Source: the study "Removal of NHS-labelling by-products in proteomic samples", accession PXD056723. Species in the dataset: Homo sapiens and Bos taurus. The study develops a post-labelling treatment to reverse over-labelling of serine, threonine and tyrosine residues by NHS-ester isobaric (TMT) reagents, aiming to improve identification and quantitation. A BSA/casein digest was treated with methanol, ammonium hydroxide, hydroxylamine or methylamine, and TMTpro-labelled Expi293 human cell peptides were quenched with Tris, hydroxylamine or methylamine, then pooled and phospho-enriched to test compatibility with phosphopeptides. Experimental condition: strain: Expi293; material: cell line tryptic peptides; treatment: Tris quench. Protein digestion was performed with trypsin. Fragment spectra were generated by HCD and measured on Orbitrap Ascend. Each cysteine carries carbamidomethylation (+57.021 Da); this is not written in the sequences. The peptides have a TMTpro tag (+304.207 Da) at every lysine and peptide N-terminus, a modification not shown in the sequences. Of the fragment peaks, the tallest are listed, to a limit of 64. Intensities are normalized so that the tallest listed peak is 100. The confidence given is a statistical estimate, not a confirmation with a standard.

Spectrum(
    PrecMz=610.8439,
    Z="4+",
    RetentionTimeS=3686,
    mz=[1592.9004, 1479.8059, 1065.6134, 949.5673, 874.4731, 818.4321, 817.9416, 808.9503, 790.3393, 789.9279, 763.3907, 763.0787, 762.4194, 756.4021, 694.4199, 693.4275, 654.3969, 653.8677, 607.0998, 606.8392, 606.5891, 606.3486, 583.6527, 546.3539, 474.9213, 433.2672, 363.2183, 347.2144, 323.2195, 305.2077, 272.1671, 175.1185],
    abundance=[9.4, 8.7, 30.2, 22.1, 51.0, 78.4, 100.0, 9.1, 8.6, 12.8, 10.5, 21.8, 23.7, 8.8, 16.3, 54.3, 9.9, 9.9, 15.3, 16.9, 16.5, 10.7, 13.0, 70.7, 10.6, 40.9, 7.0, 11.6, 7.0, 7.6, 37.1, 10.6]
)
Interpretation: QIFLGGVDKHTQFWR
Match confidence: 0.90
Share of listed intensity explained: 51%
Protein: ADP/ATP translocase 3 (SLC25A6, P12236)
Location: 97-111
Residues the ladder does not order: G5-D8, K9-W14
Fragment annotation:
175.12 y1
433.27 b1
546.35 b2
606.35 precursor-H2O 4+
606.59 precursor-NH3 4+
606.84 precursor-NH3 4+ M+1
653.87 y7 2+
693.43 b3
808.95 y11-H2O 2+
817.94 y11 2+
874.47 y12 2+